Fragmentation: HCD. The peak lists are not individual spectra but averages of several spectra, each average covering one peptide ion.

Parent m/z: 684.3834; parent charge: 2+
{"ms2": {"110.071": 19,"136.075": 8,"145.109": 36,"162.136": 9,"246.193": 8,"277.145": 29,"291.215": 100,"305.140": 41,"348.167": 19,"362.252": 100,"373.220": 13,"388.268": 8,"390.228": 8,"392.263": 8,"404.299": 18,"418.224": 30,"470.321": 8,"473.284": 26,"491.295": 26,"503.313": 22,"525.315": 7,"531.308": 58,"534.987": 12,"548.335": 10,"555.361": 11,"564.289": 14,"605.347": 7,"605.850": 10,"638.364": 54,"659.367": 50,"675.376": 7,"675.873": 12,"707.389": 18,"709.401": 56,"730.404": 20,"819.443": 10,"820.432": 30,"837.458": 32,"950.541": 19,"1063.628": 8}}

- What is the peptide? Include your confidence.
  1) [iTRAQ4plex]-C[Carbamidomethyl]LIQAFEAK[iTRAQ4plex] (prob. 99%)

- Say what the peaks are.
  cleaved tag 145.109
a1 277.145
y1 291.215
b1 305.140
y2 362.252
a2 390.228
b2 418.224
y3-H2O 473.284
y3 491.295
a3 503.313
b3 531.308
y4 638.364
b4 659.367
parent-H2O++ 675.376
parent-NH3++ 675.873
y5 709.401
b5 730.404
y6-H2O 819.443
y6-NH3 820.432
y6 837.458
y7 950.541
y8 1063.628

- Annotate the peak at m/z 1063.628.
  m/z 1063.628 is due to y8, that is, the last 8 residues (LIQAFEAK), charge 1+.

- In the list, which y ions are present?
  y1, y2, y3, y4, y5, y6, y7 and y8.

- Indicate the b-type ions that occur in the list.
  b1, b2, b3, b4 and b5.